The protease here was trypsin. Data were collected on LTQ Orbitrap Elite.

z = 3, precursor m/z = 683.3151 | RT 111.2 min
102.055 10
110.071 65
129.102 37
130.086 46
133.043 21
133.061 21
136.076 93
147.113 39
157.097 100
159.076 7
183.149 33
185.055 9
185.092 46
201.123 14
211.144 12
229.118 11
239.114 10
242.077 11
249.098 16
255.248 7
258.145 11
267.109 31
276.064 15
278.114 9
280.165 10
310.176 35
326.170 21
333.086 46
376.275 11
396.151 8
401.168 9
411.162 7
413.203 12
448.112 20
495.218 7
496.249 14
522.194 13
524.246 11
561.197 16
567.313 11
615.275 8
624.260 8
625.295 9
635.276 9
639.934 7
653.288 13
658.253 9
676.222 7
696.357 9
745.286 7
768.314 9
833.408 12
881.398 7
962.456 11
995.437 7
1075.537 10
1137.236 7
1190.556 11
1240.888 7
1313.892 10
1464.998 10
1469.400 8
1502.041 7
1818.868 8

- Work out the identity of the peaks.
  - 147.11: y(1)
- 310.18: y(2)
- 567.31: y(5)
- 696.36: y(6)
- 833.41: y(7)
- 962.46: y(8)
- 1075.54: y(9)
- 1190.56: y(10)
- 185.09: b(2)
- 413.20: b(4)
- 745.29: b(7)
- 129.10: y(1)-H2O
- 130.09: y(1)-NH3
- 280.17: b(3)-H2O
- 157.10: a(2)
- 183.15: internal PL-CO
- 201.12: internal LD-CO
- 211.14: internal PL
- 229.12: internal LD
- 239.11: internal EH-CO
- 249.10: internal EH-H2O
- 258.15: internal SGI
- 267.11: internal EH
- 276.06: internal DC(+57.02)
- 326.17: internal PLD
- 333.09: internal DC(+57.02)G
- 396.15: internal EHE
- 401.17: internal GDID
- 411.16: internal HESG
- 448.11: internal DC(+57.02)GD
- 495.22: internal DIEH
- 658.25: internal PLDC(+57.02)GD
- 102.06: imm. E
- 110.07: imm. H
- 133.04: imm. C(cam)
- 136.08: imm. Y

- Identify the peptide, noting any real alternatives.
  SPLDC(+57.02)GDIDIEHESGIYK
Match probability: 99%
Close rivals: -